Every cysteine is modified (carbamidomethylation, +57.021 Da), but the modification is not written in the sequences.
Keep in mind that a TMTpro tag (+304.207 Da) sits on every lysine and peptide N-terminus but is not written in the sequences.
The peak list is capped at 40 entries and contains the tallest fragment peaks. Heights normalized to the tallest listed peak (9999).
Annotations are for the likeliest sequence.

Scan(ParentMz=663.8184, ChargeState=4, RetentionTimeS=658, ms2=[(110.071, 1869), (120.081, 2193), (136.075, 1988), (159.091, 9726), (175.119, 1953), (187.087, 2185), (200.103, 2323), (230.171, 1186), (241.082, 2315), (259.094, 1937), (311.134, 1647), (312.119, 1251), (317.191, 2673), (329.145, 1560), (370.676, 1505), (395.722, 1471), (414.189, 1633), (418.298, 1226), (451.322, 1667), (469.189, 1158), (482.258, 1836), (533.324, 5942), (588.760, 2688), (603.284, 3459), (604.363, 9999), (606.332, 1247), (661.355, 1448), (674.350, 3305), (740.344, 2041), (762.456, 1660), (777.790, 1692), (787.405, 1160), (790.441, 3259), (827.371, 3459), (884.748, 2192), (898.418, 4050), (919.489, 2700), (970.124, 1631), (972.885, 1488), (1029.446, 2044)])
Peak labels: 175.119 (y1 +R), 317.191 (y3 +AA), 603.284 (y6 +GND), 740.344 (y7 +H), 370.676 (y7(2+)), 827.371 (y8 +S), 414.189 (y8(2+)), 898.418 (y9 +A), 1029.446 (y10 +M), 588.760 (y11(2+) +F), 418.298 (b1 +L), 533.324 (b2 +D), 604.363 (b3 +A), 790.441 (b4 +W), 919.489 (b5 +E), 200.103 (internal AQ), 241.082 (internal EE-H2O), 259.094 (internal EE), 311.134 (internal EAQ-H2O), 329.145 (internal EAQ), 110.071 (Imm-H), 120.081 (Imm-F), 159.091 (Imm-W)
Candidate: LDAWEEAQVEFMASHGNDAAR isolated at M+1
Match probability: 0.99
Elemental formula: C108[13C]7H172N30[15N]2O38S
Source protein: Arf-GAP with dual PH domain-containing protein 1 (ADAP1, O75689)
Protein positions: 62-82
Neutral mass: 2651.244 Da (M+1 peak)
Order taken from the database: E6-E10, G16-D18

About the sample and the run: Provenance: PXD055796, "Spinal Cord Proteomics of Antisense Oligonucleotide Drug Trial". The sample analysed here came from Homo sapiens. Sample details: run type: fraction series; material: spinal cord tissue; extract: high-pH reversed-phase peptide fraction; fraction: 58. The peptides come from proteins digested with trypsin. Acquisition details: instrument Orbitrap Astral, fragmentation HCD.